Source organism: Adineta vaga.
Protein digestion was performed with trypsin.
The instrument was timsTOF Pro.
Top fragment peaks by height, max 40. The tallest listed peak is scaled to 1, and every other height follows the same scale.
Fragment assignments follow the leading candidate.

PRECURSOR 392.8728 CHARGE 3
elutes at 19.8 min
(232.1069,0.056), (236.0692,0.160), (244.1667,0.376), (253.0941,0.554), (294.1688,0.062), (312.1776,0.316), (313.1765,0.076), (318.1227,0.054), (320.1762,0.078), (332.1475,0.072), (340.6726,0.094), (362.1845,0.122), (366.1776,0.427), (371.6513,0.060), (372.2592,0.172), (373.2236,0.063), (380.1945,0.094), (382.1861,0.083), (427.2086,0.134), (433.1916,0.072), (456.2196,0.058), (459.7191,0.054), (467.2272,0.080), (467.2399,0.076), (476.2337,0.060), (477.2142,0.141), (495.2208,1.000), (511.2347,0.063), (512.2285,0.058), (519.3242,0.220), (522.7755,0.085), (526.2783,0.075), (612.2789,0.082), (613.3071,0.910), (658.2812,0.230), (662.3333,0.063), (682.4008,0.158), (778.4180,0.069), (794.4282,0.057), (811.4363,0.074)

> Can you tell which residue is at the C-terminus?
K (lysine).

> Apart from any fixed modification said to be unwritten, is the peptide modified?
Modifications to report: none.

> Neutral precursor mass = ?
The expression (m/z − 1.00728) × 3 evaluates to 1175.597 Da.

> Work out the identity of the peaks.
495.22	b4
253.09	b2
366.18	b3
244.17	y2
658.28	b5
519.32	y4
372.26	y3
682.40	y5
477.21	b4-H2O
362.18	internal HLE-H2O
380.19	internal HLE
522.78	y8-NH3²⁺
467.23	b7²⁺
811.44	y6
373.22	internal FKP

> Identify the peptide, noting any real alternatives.
DHLEYFKPK
Match confidence: 0.99

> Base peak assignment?
The peak at m/z 495.2208 is the ion b4, which here means the first 4 residues (DHLE), charge 1+.

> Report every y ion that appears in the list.
y2, y3, y4, y5 and y6.